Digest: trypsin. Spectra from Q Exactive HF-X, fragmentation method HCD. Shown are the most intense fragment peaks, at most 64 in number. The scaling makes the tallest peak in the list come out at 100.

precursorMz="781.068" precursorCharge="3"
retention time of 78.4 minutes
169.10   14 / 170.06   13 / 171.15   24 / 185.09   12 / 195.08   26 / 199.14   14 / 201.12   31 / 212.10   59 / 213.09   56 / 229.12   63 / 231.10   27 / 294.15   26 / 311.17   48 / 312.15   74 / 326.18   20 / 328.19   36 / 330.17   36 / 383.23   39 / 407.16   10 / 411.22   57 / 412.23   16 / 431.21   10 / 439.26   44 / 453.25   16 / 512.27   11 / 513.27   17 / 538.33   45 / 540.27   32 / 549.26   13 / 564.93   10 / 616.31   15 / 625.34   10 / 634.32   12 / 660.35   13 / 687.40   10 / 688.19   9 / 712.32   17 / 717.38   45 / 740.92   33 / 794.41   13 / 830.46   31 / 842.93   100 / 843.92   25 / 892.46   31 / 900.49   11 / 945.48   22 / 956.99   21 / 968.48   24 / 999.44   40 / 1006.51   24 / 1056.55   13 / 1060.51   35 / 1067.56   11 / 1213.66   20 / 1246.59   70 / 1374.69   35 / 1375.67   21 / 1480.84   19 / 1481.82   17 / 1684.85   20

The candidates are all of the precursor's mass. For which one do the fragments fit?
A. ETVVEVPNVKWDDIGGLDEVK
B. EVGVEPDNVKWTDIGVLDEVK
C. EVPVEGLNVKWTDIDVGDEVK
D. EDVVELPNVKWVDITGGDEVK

A: ETVVEVPNVKWDDIGGLDEVK. Matched b and y ions stand at 15 for A, 1 for B, 2 for C and 0 for D.

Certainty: 0.99
Assignments:
842.93	y15^2
312.15	b3-H2O
1246.59	y11
229.12	int VE
212.10	int PN
411.22	b4-H2O
213.09	b2-H2O
311.17	int VPN
717.38	y7
330.17	b3
328.19	int VVE
1060.51	y10
1374.69	y12
540.27	b5-H2O
830.46	y8
201.12	int TV
892.46	y16^2
231.10	b2
1006.51	y18^2
171.15	int VV-CO
945.48	y9
956.99	y17^2
1684.85	y15
199.14	int VV
794.41	y14^2
660.35	y6
625.34	int PNVKW